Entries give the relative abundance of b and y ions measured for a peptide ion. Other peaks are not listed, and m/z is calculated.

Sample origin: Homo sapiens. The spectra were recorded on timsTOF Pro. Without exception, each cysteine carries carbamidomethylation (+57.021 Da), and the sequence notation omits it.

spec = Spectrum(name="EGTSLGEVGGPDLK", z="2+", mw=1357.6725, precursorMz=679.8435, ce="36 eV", peaks=[(529.298, 1.00, "y5"), (1099.490, 0.72, "b12"), (871.452, 0.68, "y9"), (685.388, 0.62, "y7"), (814.430, 0.61, "y8"), (472.277, 0.60, "y4"), (586.320, 0.57, "y6"), (984.536, 0.57, "y10"), (1071.568, 0.44, "y11")])

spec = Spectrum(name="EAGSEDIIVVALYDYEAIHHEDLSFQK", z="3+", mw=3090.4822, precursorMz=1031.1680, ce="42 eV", peaks=[(1004.476, 1.00, "y16++"), (1089.529, 0.87, "y18++"), (947.934, 0.78, "y15++"), (509.272, 0.76, "y4"), (815.378, 0.73, "b8"), (702.294, 0.69, "b7"), (1309.661, 0.61, "y22++"), (1039.995, 0.57, "y17++"), (474.183, 0.53, "b5"), (345.140, 0.50, "b4"), (1140.543, 0.50, "y9"), (589.210, 0.48, "b6"), (1195.605, 0.48, "y20++"), (1013.515, 0.39, "b10"), (1139.063, 0.33, "y19++")])

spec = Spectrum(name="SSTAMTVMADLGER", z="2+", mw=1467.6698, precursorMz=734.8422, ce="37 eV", peaks=[(791.372, 1.00, "y7"), (474.267, 0.93, "y4"), (361.183, 0.84, "y3"), (579.244, 0.76, "b6"), (276.119, 0.66, "b3"), (809.353, 0.63, "b8"), (890.440, 0.59, "y8"), (589.294, 0.55, "y5"), (660.331, 0.52, "y6"), (478.197, 0.41, "b5"), (678.313, 0.40, "b7"), (347.156, 0.40, "b4"), (1122.528, 0.36, "y10"), (991.488, 0.30, "y9"), (1193.565, 0.28, "y11"), (995.417, 0.25, "b10"), (1294.613, 0.22, "y12"), (1165.523, 0.21, "b12")])

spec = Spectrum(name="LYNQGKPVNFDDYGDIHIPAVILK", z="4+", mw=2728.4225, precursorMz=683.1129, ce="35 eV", peaks=[(858.454, 1.00, "y15++"), (507.772, 0.52, "b9++"), (1129.547, 0.51, "b20++"), (576.278, 0.50, "b5"), (373.281, 0.48, "y3"), (391.198, 0.43, "b3"), (472.349, 0.38, "y4"), (1175.715, 0.36, "y11"), (1013.536, 0.35, "y18++"), (640.439, 0.32, "y6")])

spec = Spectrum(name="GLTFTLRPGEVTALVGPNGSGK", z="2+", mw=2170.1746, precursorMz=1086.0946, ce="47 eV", peaks=[(291.166, 1.00, "y3"), (559.283, 0.97, "y6"), (715.373, 0.95, "y8"), (828.457, 0.94, "y9"), (616.305, 0.73, "y7"), (1343.732, 0.69, "b13"), (789.462, 0.59, "b7"), (1099.611, 0.57, "y12")])

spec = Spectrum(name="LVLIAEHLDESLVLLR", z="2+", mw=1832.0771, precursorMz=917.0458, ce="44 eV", peaks=[(639.408, 1.00, "b6"), (1057.625, 0.89, "y9"), (500.355, 0.88, "y4"), (326.244, 0.81, "b3"), (439.328, 0.75, "b4"), (1194.684, 0.65, "y10"), (944.541, 0.58, "y8"), (1133.620, 0.57, "b10"), (829.514, 0.51, "y7"), (1004.578, 0.45, "b9"), (1323.727, 0.37, "y11")])

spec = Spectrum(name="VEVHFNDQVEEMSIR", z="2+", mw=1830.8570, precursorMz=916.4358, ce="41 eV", peaks=[(465.246, 1.00, "b4"), (863.429, 0.90, "y7"), (991.488, 0.85, "y8"), (764.361, 0.77, "y6"), (1367.626, 0.26, "y11"), (726.357, 0.22, "b6")])

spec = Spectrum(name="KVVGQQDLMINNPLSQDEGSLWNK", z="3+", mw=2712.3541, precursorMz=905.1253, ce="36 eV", peaks=[(948.442, 1.00, "y8"), (261.156, 0.83, "y2"), (1112.613, 0.66, "b10"), (883.467, 0.57, "b16++"), (1077.528, 0.56, "b20++"), (1076.501, 0.52, "y9"), (1276.617, 0.49, "y11"), (640.378, 0.48, "b6"), (647.351, 0.48, "y5"), (999.529, 0.44, "b9"), (868.489, 0.42, "b8"), (1163.533, 0.42, "y10"), (447.235, 0.36, "y3"), (1340.699, 0.36, "b12"), (687.338, 0.35, "y12++"), (1373.670, 0.35, "y12"), (833.415, 0.22, "y7")])

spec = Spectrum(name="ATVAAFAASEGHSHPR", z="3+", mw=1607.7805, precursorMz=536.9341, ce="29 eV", peaks=[(598.284, 1.00, "y11++"), (272.160, 0.58, "b3"), (906.418, 0.57, "y8"), (669.315, 0.53, "b14++"), (524.750, 0.48, "y10++"), (690.343, 0.42, "y6"), (669.321, 0.38, "y13++"), (633.802, 0.38, "y12++"), (718.855, 0.30, "y14++"), (343.198, 0.27, "b4"), (977.455, 0.27, "y9"), (561.303, 0.26, "b6"), (409.231, 0.25, "y3"), (272.172, 0.19, "y2"), (1048.492, 0.16, "y10"), (1195.560, 0.15, "y11"), (633.322, 0.11, "y5"), (819.386, 0.10, "y7"), (496.263, 0.10, "y4"), (600.786, 0.03, "b13++")])

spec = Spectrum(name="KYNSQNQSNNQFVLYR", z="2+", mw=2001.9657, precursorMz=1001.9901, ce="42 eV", peaks=[(338.182, 1.00, "y2"), (697.403, 0.83, "y5"), (451.266, 0.44, "y3"), (621.299, 0.40, "b5"), (550.335, 0.39, "y4")])

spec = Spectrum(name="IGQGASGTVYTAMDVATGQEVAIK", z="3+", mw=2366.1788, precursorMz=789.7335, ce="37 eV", peaks=[(1006.504, 1.00, "y20++"), (331.234, 0.97, "y3"), (934.463, 0.89, "b10"), (299.171, 0.83, "b3"), (744.425, 0.75, "y7"), (687.404, 0.73, "y6"), (916.510, 0.71, "y9"), (845.473, 0.69, "y8"), (1035.510, 0.60, "b11"), (1352.615, 0.60, "b14"), (927.469, 0.57, "y18++"), (559.345, 0.53, "y5"), (1106.548, 0.44, "b12"), (1261.646, 0.26, "y12"), (771.400, 0.25, "b9")])